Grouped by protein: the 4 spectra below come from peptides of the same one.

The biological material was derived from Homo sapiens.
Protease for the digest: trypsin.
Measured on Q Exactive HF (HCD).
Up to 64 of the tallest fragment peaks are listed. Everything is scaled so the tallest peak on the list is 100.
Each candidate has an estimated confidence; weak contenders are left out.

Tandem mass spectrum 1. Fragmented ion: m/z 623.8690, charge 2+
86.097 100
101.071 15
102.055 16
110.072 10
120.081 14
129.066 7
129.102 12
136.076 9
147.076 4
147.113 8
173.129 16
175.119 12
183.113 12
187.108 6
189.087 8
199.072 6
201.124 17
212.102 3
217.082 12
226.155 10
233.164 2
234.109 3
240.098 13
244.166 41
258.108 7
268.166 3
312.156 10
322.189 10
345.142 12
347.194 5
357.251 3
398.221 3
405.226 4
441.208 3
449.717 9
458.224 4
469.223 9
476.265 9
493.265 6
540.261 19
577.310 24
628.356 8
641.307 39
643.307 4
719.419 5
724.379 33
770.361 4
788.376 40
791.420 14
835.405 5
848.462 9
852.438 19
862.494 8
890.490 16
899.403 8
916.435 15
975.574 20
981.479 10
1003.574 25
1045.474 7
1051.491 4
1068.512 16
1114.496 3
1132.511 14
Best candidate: RQFPVYVLPK
Chance of being right: 98%
Annotated peaks: 86.097 (L/I immonium) | 101.071 (Q immonium) | 120.081 (F immonium) | 129.102 (y1-H2O) | 136.076 (Y immonium) | 147.113 (y1) | 226.155 (y2-H2O) | 244.166 (y2) | 357.251 (y3) | 628.356 (b5) | 791.420 (b6) | 862.494 (a7) | 890.490 (b7) | 975.574 (a8) | 1003.574 (b8)

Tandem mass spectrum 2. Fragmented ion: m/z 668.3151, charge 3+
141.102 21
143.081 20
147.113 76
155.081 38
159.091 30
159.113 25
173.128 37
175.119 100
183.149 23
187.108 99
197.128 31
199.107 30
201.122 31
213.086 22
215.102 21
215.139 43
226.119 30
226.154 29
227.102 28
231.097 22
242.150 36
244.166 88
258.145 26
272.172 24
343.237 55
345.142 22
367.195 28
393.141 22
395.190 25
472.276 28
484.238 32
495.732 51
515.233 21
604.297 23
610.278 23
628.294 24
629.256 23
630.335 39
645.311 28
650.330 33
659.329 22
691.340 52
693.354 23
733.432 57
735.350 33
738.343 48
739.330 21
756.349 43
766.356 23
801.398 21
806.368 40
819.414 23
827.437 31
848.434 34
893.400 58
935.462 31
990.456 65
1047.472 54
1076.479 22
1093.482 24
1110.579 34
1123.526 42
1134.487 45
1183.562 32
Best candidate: QPSVSEQLSGPSDSSSWPK
Chance of being right: 99%
Annotated peaks: 147.113 (y1) | 159.091 (W immonium) | 226.119 (b2) | 226.154 (y2-H2O) | 244.166 (y2) | 258.145 (LSG internal) | 345.142 (SEQ internal) | 395.190 (b4-NH3) | 495.732 (y9(2+)) | 515.233 (y10-H2O(2+)) | 610.278 (b6-H2O) | 628.294 (b6) | 691.340 (y6) | 738.343 (b7-H2O) | 739.330 (b7-NH3) | 756.349 (b7) | 806.368 (y7) | 893.400 (y8) | 990.456 (y9) | 1047.472 (y10)

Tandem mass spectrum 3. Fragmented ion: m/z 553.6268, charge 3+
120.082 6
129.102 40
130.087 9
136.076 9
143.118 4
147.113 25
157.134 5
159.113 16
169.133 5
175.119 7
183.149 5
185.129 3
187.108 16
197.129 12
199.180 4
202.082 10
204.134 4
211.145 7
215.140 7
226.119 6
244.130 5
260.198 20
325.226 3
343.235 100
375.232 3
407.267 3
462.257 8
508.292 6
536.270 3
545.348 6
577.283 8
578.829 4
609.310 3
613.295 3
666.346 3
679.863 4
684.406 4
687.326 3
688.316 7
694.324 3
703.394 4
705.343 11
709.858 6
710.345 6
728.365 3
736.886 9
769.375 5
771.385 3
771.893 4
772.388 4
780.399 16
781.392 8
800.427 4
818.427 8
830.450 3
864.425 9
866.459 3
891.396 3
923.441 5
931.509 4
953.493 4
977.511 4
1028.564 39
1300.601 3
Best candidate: VSNSDKPLIQDSDLK
Chance of being right: 99%
Annotated peaks: 129.102 (y1-H2O) | 130.087 (y1-NH3) | 147.113 (y1) | 159.113 (a2) | 183.149 (PL-CO internal) | 187.108 (b2) | 202.082 (SN internal) | 211.145 (PL internal) | 244.130 (DK internal) | 260.198 (y2) | 462.257 (y4) | 577.283 (y5) | 578.829 (y10(2+)) | 613.295 (b6-H2O) | 679.863 (y12(2+)) | 687.326 (y6-H2O) | 688.316 (y6-NH3) | 705.343 (y6) | 710.345 (b7-H2O) | 728.365 (b7) | 736.886 (y13(2+)) | 771.893 (y14-NH3(2+)) | 772.388 (y14-NH3(2+) isotope) | 780.399 (y14(2+)) | 818.427 (y7) | 931.509 (y8) | 1028.564 (y9)

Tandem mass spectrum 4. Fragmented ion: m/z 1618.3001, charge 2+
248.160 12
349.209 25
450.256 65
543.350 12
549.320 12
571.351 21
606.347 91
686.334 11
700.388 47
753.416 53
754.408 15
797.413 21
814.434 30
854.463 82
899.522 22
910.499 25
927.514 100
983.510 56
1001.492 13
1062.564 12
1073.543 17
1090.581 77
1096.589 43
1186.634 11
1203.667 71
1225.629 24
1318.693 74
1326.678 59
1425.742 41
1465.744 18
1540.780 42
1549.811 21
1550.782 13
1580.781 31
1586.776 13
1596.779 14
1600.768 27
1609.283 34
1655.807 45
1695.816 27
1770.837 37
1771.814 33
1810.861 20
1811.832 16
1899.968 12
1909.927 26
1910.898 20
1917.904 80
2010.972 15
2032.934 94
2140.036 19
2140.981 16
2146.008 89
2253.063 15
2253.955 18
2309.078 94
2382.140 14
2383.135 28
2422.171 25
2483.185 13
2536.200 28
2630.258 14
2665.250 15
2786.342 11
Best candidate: KIESLENLYLDFDDDVTELETFGVTTTK
Chance of being right: 99%
Annotated peaks: 248.160 (y2) | 349.209 (y3) | 450.256 (y4) | 543.350 (a5) | 549.320 (y5) | 571.351 (b5) | 606.347 (y6) | 700.388 (b6) | 753.416 (y7) | 797.413 (b7-NH3) | 814.434 (b7) | 854.463 (y8) | 899.522 (a8) | 910.499 (b8-NH3) | 927.514 (b8) | 983.510 (y9) | 1073.543 (b9-NH3) | 1090.581 (b9) | 1096.589 (y10) | 1186.634 (b10-NH3) | 1203.667 (b10) | 1225.629 (y11) | 1318.693 (b11) | 1326.678 (y12) | 1425.742 (y13) | 1465.744 (b12) | 1540.780 (y14) | 1580.781 (b13) | 1609.283 (precursor-H2O(2+)) | 1655.807 (y15) | 1695.816 (b14) | 1770.837 (y16) | 1810.861 (b15) | 1909.927 (b16) | 1917.904 (y17) | 2010.972 (b17) | 2032.934 (y18) | 2140.036 (b18) | 2146.008 (y19) | 2253.063 (b19) | 2309.078 (y20) | 2382.140 (b20) | 2383.135 (b20 isotope) | 2422.171 (y21) | 2483.185 (b21) | 2536.200 (y22) | 2630.258 (b22) | 2665.250 (y23) | 2786.342 (b24)

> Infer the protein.
Little elongation complex subunit 2 (ICE2, Q659A1).

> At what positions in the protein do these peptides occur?
KIESLENLYLDFDDDVTELETFGVTTTK (385-412), VSNSDKPLIQDSDLK (495-509), QPSVSEQLSGPSDSSSWPK (676-694), RQFPVYVLPK (765-774).

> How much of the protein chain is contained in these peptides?
The peptides include 72 of the 982 residues of the protein (7%).